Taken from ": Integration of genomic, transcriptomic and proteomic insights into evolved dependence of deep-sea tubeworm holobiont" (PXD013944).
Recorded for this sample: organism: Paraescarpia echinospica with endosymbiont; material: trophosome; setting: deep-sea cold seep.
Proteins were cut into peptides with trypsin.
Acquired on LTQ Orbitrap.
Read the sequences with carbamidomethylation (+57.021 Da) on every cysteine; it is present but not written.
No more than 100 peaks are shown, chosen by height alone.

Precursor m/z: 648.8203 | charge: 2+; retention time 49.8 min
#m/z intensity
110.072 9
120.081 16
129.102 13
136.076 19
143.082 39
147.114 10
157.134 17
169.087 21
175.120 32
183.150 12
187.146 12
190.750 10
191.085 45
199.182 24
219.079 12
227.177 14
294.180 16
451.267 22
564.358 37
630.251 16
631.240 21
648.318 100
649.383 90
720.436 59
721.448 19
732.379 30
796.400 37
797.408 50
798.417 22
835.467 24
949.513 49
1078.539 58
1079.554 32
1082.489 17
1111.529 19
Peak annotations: 175.12 y1, 451.27 y3, 564.36 y4, 720.44 y6, 835.47 y7, 949.51 y8, 1078.54 y9, 219.08 b2, 191.09 a2, 136.08 imm(Y)
Top candidate: SMENDGVIYLR
Estimated confidence: 99%
Other candidates: none found
Formula: C55H89N15O19S; Mass error: +6.2 ppm; Share of listed intensity explained: 35%; Cleavages seen: 7 of 10; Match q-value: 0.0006; Observed mass: 1295.626 Da; Order not shown by the fragments: S1-M2, G6-V7, Y9-L10